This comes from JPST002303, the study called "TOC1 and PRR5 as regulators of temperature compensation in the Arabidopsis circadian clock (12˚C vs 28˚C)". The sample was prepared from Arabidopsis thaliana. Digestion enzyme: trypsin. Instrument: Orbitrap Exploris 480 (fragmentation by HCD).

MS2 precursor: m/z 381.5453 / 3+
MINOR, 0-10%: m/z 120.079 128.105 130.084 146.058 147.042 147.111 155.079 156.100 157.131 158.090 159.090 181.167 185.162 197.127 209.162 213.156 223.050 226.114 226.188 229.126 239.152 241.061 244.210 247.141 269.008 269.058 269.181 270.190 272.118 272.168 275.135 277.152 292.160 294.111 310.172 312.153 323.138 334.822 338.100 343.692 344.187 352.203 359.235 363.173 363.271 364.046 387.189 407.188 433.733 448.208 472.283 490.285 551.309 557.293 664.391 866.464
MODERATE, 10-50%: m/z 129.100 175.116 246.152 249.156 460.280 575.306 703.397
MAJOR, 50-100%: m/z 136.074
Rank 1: YIYKDTIAR (confidence 99%)
Modified residues: none
Calculated mass: 1141.6132 Da
Precursor mass error: +0.8 ppm
Bond coverage: 7 of 8
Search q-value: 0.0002
Annotated peaks: 136.07 -> immonium Y, 575.31 -> y5, 249.16 -> a2, 703.40 -> y6, 460.28 -> y4, 246.15 -> y2, 175.12 -> y1, 352.20 -> y6++, 433.73 -> y7++, 866.46 -> y7, 359.24 -> y3, 292.16 -> int YK, 229.13 -> y2-NH3, 557.29 -> y5-H2O, 343.69 -> y6-NH3++, 277.15 -> b2, 158.09 -> y1-NH3, 407.19 -> int YKD